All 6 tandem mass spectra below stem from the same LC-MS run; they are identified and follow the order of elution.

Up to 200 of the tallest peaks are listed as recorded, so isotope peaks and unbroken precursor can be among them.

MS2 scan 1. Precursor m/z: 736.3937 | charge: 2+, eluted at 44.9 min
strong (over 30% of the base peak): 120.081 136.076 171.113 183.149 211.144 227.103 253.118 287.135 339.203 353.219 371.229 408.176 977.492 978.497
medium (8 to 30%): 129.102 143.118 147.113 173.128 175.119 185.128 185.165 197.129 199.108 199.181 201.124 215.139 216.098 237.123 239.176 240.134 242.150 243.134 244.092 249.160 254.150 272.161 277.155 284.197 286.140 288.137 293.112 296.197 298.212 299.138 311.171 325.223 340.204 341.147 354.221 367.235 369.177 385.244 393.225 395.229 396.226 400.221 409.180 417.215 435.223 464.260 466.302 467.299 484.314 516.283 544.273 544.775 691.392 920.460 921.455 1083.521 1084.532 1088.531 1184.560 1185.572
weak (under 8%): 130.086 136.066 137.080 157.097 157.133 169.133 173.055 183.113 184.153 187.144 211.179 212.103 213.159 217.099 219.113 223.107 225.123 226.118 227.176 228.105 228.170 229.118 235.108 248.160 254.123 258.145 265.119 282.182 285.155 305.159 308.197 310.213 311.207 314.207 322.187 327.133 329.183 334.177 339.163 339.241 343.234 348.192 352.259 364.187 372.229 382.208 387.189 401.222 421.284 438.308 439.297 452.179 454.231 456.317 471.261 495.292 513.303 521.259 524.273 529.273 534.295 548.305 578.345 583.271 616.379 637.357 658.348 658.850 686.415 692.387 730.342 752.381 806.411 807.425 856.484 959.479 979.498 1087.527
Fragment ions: y1 +K at 147.113, y2 +T at 248.160, y3 +F at 395.229, y4 +E at 524.273, y5 +L at 637.357, y6 +D at 752.381, y8 +PQ at 977.492, y11 2+ +PLQ at 658.348, b2 +GV at 157.097, b3 +P at 254.150, b4 +L at 367.235, b5 +Q at 495.292, y1-NH3 at 130.086, y8-H2O at 959.479, y9-NH3 at 1088.531, y9-H2O 2+ at 544.273, a2 at 129.102, a4 at 339.241, a5 at 467.299, F immonium at 120.081, y9-H2O 2+ 13C at 544.775, y11 2+ 13C at 658.850, y8 13C at 978.497, y8 13C2 at 979.498
Top hit: GVPLQPQDLEFTK
Reliability: high, 99%
Explained intensity: 18%; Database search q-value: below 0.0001

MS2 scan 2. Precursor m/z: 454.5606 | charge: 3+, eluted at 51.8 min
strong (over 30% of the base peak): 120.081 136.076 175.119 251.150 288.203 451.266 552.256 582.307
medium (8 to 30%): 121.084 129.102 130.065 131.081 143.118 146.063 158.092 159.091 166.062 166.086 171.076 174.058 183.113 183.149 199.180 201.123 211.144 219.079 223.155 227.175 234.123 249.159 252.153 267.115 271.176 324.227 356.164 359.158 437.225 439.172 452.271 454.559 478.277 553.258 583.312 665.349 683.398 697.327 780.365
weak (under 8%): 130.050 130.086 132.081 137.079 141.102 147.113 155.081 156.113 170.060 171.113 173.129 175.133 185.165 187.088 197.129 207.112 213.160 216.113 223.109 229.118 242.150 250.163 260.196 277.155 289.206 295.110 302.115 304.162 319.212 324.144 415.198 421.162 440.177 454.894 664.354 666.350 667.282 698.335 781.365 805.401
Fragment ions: y1 +R at 175.119, y2 +I at 288.203, y3 +Y at 451.266, y4 +M at 582.307, y5 +D at 697.327, b2 +IH at 251.150, b3 +W at 437.225, b4 +D at 552.256, b6 +LD at 780.365, y1-NH3 at 158.092, y2-NH3 at 271.176, a2 at 223.155, precursor 3+ at 454.559, int DL-CO at 201.123, int DL at 229.118, int YI-CO at 249.159, int MY-CO at 267.115, int YI at 277.155, int MY at 295.110, int WD at 302.115, int HW at 324.144, int WDL at 415.198, int HWD at 439.172, Y immonium at 136.076, W immonium at 159.091, Y immonium 13C at 137.079, int YI-CO 13C at 250.163, b2 13C at 252.153, y2 13C at 289.206, int HWD 13C at 440.177, y3 13C at 452.271, precursor 3+ 13C at 454.894, b4 13C at 553.258, y4 13C at 583.312, y5 13C at 698.335, b6 13C at 781.365
Top hit: IHWDLDMYIR
Reliability: high, 99%
Explained intensity: 56%; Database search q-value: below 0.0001

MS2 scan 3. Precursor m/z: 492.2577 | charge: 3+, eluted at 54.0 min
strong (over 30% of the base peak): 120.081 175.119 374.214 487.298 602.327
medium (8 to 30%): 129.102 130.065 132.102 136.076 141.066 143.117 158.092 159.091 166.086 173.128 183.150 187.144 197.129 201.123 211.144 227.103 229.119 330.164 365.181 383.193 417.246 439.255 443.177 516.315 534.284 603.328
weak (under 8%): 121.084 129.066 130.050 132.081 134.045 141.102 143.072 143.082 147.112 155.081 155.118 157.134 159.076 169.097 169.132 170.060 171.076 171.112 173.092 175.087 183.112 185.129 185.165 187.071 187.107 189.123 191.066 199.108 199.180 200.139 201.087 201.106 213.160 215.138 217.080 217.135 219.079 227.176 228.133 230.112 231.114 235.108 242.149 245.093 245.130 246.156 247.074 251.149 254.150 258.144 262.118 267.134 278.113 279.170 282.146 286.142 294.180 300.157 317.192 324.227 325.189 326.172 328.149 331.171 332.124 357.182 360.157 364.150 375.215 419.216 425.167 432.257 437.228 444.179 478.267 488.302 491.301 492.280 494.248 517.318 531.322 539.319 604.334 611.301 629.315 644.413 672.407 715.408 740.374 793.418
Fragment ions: y1 +R at 175.119, y2 +A at 246.156, y3 +A at 317.192, y4 +G at 374.214, y5 +L at 487.298, y6 +D at 602.327, y7 +L at 715.408, b2 +EA at 201.087, b3 +V at 300.157, b6 +TLD at 629.315, y1-NH3 at 158.092, b3-H2O at 282.146, b4-H2O at 383.193, b6-H2O at 611.301, a2 at 173.092, int LGA at 242.149, int DLG at 286.142, int TLD at 330.164, int LDM at 360.157, int TLD 13C at 331.171, y4 13C at 375.215, y5 13C at 488.302, y6 13C at 603.328, y6 13C2 at 604.334
Top hit: EAVTLDMLDLGAAR
Reliability: high, 99%
Explained intensity: 29%; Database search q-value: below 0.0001

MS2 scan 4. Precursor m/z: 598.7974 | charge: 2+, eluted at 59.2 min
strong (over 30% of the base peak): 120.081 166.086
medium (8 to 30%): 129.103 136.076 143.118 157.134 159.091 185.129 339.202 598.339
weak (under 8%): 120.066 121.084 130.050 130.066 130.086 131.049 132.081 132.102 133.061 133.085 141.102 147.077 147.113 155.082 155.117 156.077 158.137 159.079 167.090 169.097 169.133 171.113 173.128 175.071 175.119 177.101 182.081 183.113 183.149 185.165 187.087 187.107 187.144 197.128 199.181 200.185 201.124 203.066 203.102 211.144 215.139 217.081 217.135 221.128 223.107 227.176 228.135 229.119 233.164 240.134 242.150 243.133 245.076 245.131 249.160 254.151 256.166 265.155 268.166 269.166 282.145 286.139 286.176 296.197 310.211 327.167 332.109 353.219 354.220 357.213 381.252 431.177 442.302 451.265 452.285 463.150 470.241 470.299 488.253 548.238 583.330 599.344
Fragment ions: y1 +F at 166.086, y2 +V at 265.155, b2 +AI at 185.129, b3 +A at 256.166, b4 +T at 357.213, b5 +L at 470.299, b4-H2O at 339.202, b5-H2O at 452.285, b6-H2O at 583.330, a2 at 157.134, a5 at 442.302, int SD-CO at 175.071, int TL-CO at 187.144, int TL-H2O at 197.128, int EV-CO at 201.124, int SD at 203.066, int TL at 215.139, int DE-CO at 217.081, int LM-CO at 217.135, int EV at 229.119, int DE at 245.076, int LM at 245.131, int IAT-H2O at 268.166, int IAT at 286.176, int SDE at 332.109, int SDEV at 431.177, int MSDE at 463.150, F immonium at 120.081, F immonium 13C at 121.084, a2 13C at 158.137, y1 13C at 167.090, int IAT-H2O 13C at 269.166
Top hit: AIATLMSDEVF
Reliability: high, 99%
Explained intensity: 57%; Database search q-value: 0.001

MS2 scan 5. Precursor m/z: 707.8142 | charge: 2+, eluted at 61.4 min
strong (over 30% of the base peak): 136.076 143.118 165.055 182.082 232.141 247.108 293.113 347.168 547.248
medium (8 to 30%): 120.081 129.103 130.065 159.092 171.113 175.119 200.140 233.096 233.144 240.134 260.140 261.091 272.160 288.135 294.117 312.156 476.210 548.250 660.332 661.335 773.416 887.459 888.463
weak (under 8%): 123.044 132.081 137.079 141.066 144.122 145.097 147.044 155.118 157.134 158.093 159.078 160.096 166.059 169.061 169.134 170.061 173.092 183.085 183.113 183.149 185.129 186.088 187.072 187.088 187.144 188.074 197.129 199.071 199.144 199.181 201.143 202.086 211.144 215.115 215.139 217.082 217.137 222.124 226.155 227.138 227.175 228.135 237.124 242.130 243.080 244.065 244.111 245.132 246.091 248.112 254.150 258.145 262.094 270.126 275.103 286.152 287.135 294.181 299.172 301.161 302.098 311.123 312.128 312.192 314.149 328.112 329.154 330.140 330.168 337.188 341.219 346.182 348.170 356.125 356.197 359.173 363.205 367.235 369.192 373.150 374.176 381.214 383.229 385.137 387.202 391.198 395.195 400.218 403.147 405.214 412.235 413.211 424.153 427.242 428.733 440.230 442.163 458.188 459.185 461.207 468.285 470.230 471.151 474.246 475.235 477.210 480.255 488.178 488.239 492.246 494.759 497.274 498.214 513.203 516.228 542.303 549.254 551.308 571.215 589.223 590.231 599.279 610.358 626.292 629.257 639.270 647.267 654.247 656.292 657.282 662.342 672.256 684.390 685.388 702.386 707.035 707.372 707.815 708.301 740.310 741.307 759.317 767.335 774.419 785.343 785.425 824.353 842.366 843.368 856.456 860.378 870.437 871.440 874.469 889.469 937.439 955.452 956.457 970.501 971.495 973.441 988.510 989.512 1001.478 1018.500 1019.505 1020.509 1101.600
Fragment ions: y1 +Y at 182.082, y2 +E at 311.123, y3 +M at 442.163, y5 +TL at 656.292, b2 +GI at 171.113, b3 +T at 272.160, b8 at 860.378, y2-H2O at 293.113, y3-H2O at 424.153, b3-H2O at 254.150, b4-H2O at 440.230, b6-H2O at 626.292, b8-H2O at 842.366, b9-H2O at 955.452, a2 at 143.118, precursor 2+ at 707.815, int GED at 302.098, int DTL-H2O at 312.156, int DTL at 330.168, int TLM at 346.182, int WGE at 373.150, int LME at 374.176, int GEDT at 403.147, int DTLM at 461.207, int WGED at 488.178, Y immonium at 136.076, W immonium at 159.092, Y immonium 13C at 137.079, a2 13C at 144.122, W immonium 13C at 160.096, y1 13C at 183.085, y2-H2O 13C at 294.117, y2 13C at 312.128, b8-H2O 13C at 843.368, b9-H2O 13C at 956.457
Top hit: GITWGEDTLMEY
Reliability: high, 99%
Explained intensity: 30%; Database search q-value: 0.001

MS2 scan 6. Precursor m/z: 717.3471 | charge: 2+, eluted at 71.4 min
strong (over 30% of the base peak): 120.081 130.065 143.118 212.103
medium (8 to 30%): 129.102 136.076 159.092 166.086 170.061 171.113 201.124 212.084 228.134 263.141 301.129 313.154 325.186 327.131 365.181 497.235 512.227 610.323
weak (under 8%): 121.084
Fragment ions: y1 +F at 166.086, y2 +F at 313.154, b2 +GI at 171.113, b5 +DPN at 497.235, b6 +L at 610.323, b4-H2O at 365.181, a2 at 143.118, int PN at 212.103, int NL at 228.134, int NW at 301.129, int PNL at 325.186, int DPN at 327.131, int PNWN at 512.227, F immonium at 120.081, W immonium at 159.092, F immonium 13C at 121.084
Top hit: GIDPNLPNWNFF
Reliability: fairly high, 90%
Explained intensity: 78%; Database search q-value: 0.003

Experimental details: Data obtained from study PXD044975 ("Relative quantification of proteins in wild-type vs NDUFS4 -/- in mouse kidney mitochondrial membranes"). Organism: Mus musculus. Kidney mitochondrial membranes (20 µg) digested with trypsin in 0.5% deoxycholate for 48 h; deoxycholate removed by ethyl acetate extraction; nano C18 reverse-phase LC, 84 min gradient; Q Exactive Plus, HCD top-10 DDA, label-free. Recorded for this sample: material: kidney mitochondrial membranes; genotype: Ndufs4 knockout (-/-); health: Leigh syndrome model; time: age 4-5 weeks. Proteins were subjected to digestion with trypsin. Which fragmentation method? HCD.